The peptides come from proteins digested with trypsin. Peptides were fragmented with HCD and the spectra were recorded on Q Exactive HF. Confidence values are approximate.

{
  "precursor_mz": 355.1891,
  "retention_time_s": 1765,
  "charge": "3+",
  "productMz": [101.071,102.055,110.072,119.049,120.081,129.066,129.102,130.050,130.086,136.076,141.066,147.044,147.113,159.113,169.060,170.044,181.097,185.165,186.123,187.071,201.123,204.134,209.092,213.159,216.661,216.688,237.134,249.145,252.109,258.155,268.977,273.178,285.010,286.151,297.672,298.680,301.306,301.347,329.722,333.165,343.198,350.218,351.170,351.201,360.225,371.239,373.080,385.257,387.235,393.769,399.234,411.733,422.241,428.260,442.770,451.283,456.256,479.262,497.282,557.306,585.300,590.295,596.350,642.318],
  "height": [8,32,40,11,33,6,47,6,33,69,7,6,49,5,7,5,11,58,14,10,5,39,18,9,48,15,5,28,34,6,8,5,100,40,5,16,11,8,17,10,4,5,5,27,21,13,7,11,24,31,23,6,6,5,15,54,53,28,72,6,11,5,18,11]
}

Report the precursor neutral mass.
By the relation M = (m/z − 1.00728) × 3, M is 1062.545 Da.

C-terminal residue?
Residue: lysine (K).

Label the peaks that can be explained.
[(147.113, "y1"), (204.134, "y2"), (351.201, "y3"), (422.241, "y4"), (479.262, "y5"), (333.165, "y7++"), (286.151, "b2"), (399.234, "b3"), (456.256, "b4"), (585.300, "b5"), (642.318, "b6"), (129.102, "y1-H2O"), (130.086, "y1-NH3"), (186.123, "y2-H2O"), (590.295, "y6-H2O"), (258.155, "a2"), (371.239, "a3"), (428.260, "a4"), (557.306, "a5"), (102.055, "Imm-E"), (120.081, "Imm-F")]

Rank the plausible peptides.
RELGEGAFGK
Probability correct: 99%

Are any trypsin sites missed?
Yes: after R1 (1 in all).

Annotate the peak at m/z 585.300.
The signal at m/z 585.300 is annotated b5: the first 5 residues (RELGE), charge 1+.

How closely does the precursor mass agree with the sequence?
The error is -0.3 ppm relative to the theoretical m/z of 355.1892.